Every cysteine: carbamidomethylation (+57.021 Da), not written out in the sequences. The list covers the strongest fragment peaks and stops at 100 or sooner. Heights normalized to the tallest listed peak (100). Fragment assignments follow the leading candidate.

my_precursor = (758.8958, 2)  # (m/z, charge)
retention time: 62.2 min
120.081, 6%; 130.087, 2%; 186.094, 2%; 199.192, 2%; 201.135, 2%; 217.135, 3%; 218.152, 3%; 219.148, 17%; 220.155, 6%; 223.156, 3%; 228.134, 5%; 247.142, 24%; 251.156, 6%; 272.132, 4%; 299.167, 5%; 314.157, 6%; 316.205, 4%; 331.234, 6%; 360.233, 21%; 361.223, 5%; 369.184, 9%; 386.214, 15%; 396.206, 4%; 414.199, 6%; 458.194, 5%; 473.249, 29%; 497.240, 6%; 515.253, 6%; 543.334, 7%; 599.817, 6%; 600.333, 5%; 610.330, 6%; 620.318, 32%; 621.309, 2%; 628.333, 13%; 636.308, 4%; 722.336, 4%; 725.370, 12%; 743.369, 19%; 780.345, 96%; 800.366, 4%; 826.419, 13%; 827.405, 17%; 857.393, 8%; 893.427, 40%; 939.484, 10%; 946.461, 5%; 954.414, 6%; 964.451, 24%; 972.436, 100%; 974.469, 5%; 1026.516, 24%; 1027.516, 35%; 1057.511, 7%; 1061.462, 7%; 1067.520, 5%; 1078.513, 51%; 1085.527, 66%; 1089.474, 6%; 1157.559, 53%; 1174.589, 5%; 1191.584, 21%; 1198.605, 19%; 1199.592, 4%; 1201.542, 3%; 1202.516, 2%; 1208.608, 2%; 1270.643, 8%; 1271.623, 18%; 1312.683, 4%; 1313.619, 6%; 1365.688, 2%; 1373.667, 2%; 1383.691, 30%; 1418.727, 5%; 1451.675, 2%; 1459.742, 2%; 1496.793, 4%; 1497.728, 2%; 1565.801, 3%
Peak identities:
218.152	y_2
331.234	y_3
725.370	y_6
826.419	y_7
939.484	y_8
1026.516	y_9
1157.559	y_10
1270.643	y_11
247.142	b_2
360.233	b_3
130.087	y_1-NH3
473.249	b_4-H2O
219.148	a_2
120.081	imm F
220.155	a_2 13C
First choice: VFLMSLTCAYLAK (99%)
Chemical formula: C70H113N15O18S2
Explained intensity: 22%
Bond coverage: 8 of 12

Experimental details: The proteins were cleaved with trypsin.